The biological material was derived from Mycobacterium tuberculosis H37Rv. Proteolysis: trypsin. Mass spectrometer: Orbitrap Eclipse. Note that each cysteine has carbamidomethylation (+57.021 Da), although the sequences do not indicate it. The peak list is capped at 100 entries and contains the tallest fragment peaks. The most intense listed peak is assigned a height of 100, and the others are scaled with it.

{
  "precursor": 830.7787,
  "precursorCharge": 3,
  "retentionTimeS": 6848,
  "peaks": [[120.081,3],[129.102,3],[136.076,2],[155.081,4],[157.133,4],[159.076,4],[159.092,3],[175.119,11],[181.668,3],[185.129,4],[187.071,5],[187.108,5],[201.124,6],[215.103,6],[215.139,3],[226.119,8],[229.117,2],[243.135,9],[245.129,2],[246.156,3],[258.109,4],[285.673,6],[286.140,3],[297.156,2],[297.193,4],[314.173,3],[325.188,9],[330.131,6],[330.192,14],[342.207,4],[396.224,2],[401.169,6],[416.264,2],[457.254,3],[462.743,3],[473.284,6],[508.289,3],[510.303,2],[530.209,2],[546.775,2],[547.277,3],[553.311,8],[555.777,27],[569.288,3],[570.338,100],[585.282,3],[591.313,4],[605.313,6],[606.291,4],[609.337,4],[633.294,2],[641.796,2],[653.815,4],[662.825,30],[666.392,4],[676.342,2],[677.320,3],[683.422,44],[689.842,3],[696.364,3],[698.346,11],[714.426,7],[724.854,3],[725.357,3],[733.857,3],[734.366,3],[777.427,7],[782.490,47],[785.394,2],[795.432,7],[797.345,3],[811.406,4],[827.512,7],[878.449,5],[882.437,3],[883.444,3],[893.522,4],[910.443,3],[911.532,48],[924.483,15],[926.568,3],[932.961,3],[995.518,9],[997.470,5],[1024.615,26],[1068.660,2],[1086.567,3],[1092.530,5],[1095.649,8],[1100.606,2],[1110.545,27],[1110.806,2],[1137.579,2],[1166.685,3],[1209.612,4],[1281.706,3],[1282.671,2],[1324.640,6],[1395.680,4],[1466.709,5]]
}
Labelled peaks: 175.119 is y1, 246.156 is y2, 416.264 is y4, 473.284 is y5, 570.338 is y6, 285.673 is y6 2+, 683.422 is y7, 782.490 is y8, 911.532 is y9, 1024.615 is y10, 1095.649 is y11, 1166.685 is y12, 1281.706 is y13, 201.124 is b2, 508.289 is b5, 609.337 is b6, 696.364 is b7, 795.432 is b8, 924.483 is b9, 462.743 is b9 2+, 995.518 is b10, 1110.545 is b11, 555.777 is b11 2+, 1209.612 is b12, 605.313 is b12 2+, 1324.640 is b13, 662.825 is b13 2+, 1395.680 is b14, 698.346 is b14 2+, 1466.709 is b15, 733.857 is b15 2+, 553.311 is y6-NH3, 666.392 is y7-NH3, 893.522 is y9-H2O, 777.427 is b8-H2O, 1092.530 is b11-H2O, 546.775 is b11-H2O 2+, 653.815 is b13-H2O 2+, 724.854 is b15-H2O 2+, 155.081 is internal-PG, 157.133 is internal-AL-CO, 159.076 is internal-AD-CO, 185.129 is internal-AL, 187.071 is internal-AD, 187.108 is internal-SV, 215.103 is internal-DV, 215.139 is internal-LE-CO, 226.119 is internal-PGA, 229.117 is internal-VE, 243.135 is internal-LE, 258.109 is internal-DAA, 286.140 is internal-ADV, 314.173 is internal-ALE, 325.188 is internal-PGAV, 330.131 is internal-DVD, 396.224 is internal-PGAVA, 401.169 is internal-ADVD, 547.277 is b11-H2O 2+ isotope, 725.357 is b15-H2O 2+ isotope
Possible peptides:
  LSLGHTSVEADVDAALEVLPGAVAR [99%]
Chemical formula: C108H180N30O37
Theoretical neutral mass: 2489.3126 Da
Bonds covered: 20 of 24
Source protein: IscS-like cysteine desulfurase (iscS, P9WQ71)
Location: 356-380
Taxon: Mycobacterium tuberculosis